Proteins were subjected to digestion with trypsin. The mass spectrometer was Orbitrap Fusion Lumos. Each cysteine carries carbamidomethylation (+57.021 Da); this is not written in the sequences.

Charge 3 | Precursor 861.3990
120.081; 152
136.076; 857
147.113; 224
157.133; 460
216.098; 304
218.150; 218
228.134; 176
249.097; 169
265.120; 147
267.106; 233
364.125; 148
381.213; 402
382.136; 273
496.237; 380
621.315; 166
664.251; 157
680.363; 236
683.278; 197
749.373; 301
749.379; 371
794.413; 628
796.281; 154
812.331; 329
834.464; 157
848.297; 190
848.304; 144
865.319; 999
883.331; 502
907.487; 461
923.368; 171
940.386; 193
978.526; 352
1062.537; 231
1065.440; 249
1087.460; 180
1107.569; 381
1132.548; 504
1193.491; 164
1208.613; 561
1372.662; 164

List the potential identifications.
EHDWNNSISQYTEALNIADYAK
ID confidence: confident

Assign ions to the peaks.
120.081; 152 n/a
136.076; 857 immonium Y
147.113; 224 y1
157.133; 460 n/a
216.098; 304 internal-SQ
218.150; 218 y2
228.134; 176 internal-LN
249.097; 169 b2-H2O
265.120; 147 internal-YT
267.106; 233 b2
364.125; 148 b3-H2O
381.213; 402 y3
382.136; 273 b3
496.237; 380 y4
621.315; 166 n/a
664.251; 157 b5-H2O
680.363; 236 y6
683.278; 197 n/a
749.373; 301 n/a
749.379; 371 n/a
794.413; 628 n/a
796.281; 154 n/a
812.331; 329 n/a
834.464; 157 n/a
848.297; 190 n/a
848.304; 144 n/a
865.319; 999 b7-H2O
883.331; 502 b7
907.487; 461 y8
923.368; 171 n/a
940.386; 193 n/a
978.526; 352 y9
1062.537; 231 n/a
1065.440; 249 b9-H2O
1087.460; 180 n/a
1107.569; 381 y10
1132.548; 504 n/a
1193.491; 164 b10-H2O
1208.613; 561 y11
1372.662; 164 n/a